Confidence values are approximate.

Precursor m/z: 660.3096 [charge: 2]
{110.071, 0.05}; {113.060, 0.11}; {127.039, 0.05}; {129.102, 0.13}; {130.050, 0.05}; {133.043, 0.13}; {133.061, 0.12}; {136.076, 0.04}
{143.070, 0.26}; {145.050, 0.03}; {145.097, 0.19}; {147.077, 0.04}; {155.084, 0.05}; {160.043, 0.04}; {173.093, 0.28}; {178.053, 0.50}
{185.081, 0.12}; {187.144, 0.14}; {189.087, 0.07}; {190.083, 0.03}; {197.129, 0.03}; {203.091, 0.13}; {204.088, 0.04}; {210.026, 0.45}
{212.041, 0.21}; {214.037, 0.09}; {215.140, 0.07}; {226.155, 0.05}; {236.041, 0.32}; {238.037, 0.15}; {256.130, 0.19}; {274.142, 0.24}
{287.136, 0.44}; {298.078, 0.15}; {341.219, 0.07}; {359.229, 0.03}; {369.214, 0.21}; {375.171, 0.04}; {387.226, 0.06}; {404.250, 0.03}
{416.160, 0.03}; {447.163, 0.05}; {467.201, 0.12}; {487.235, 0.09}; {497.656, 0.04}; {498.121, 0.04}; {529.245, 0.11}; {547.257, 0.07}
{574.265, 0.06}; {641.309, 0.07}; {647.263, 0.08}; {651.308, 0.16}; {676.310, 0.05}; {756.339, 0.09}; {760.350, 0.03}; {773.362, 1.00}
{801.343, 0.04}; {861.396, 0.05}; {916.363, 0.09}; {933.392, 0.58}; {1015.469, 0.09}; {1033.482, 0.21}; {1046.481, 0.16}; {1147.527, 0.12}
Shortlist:
1. TATLC[+57.0215]PKTC[+57.0215]PGN (99%)
Mods: carbamidomethylation on C5 and carbamidomethylation on C9 | Intensity explained: 62% | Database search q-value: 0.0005 | Protein: Mucin-2 (MUC2, Q02817) | Position in protein: 287-298 | Protein's organism: Homo sapiens | Order not fixed by the main ion series: T1-A2, K7-T8
Peaks accounted for:
y7 773.362
y8 933.392
y3 287.136
b2 173.093
b3 274.142
b9 1033.482
b4-H2O 369.214
a2 145.097
b3-H2O 256.130
y9 1046.481
parent-H2O^2+ 651.308
internal TL-CO 187.144
imm. C(cam) 133.043
y10 1147.527
y1 133.061
y8^2+ 467.201
b5-H2O 529.245
internal C[+57.0215]PKT 487.235
y7-NH3 756.339
y8-NH3 916.363
b9-H2O 1015.469
internal PKTC[+57.0215]PG 641.309
internal TL 215.140
b5 547.257
y10^2+ 574.265
b4 387.226
y4 447.163
b2-H2O 155.084
y6 676.310
internal PK 226.155
internal TLC[+57.0215] 375.171
y2 190.083
internal TL-H2O 197.129
a4 359.229
internal TC[+57.0215]PG 416.160

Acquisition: Source organism: Homo sapiens. Lysates: urea lysis, methanol/chloroform peptide extraction; supernatants acidified. Reduction/alkylation, Oasis HLB SPE. Nano-LC C18 (Poroshell 50 cm), 95 min gradient, Orbitrap Exploris 480 DDA, stepped HCD. Sample conditions: genotype: wild type. Digestion: none; peptides measured without protease treatment. Instrument for these spectra: Orbitrap Exploris 480.